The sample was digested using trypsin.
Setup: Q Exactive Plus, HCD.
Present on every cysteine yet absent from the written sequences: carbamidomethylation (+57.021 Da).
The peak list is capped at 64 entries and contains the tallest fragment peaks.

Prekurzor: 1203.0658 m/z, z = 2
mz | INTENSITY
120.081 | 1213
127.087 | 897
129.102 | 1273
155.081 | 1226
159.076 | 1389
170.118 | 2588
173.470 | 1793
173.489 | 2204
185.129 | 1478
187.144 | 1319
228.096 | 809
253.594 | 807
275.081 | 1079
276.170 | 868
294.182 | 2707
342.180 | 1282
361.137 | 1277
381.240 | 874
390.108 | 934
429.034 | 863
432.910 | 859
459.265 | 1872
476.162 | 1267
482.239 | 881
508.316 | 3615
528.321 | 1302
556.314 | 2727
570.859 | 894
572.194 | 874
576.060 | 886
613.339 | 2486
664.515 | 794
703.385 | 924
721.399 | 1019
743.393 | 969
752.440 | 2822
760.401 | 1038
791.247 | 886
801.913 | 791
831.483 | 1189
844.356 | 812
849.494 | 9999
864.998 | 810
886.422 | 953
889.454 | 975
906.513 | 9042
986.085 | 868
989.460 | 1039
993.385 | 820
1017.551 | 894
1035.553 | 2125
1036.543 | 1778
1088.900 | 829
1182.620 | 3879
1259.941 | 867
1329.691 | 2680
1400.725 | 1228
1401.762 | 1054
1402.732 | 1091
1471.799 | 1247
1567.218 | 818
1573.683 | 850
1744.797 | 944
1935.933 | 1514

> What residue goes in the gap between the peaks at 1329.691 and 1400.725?
Subtraction gives 71.034, which matches the residue mass of alanine (A) (71.037).

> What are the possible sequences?
1. LATGSDDNCAAFFEGPPFK(+86.04)FK (confidence 0.90)

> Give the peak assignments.
Imm-F = 120.08; int. GP-CO = 127.09; y1-H2O = 129.10; int. GP = 155.08; int. TG = 159.08; b2 = 185.13; int. NC = 275.08; y2-H2O = 276.17; y2 = 294.18; int. PPF = 342.18; int. TGSD = 361.14; int. DNC = 390.11; int. PFK(+86.04) = 459.27; y3 = 508.32; int. PPFK(+86.04) = 556.31; int. PPFK(+86.04)F = 703.39; y5 = 752.44; y6 = 849.49; y7 = 906.51; y8-H2O = 1017.55; y8 = 1035.55; y9 = 1182.62; y10 = 1329.69; y11 = 1400.73

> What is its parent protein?
WD repeat-containing protein 1 (Wdr1, O88342), residues 162 to 182.

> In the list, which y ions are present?
y2, y3, y5, y6, y7, y8, y9, y10 and y11.

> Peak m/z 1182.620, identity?
The ion y9 accounts for m/z 1182.620: the last 9 residues (FEGPPFKFK), charge 1+.

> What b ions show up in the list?
b2.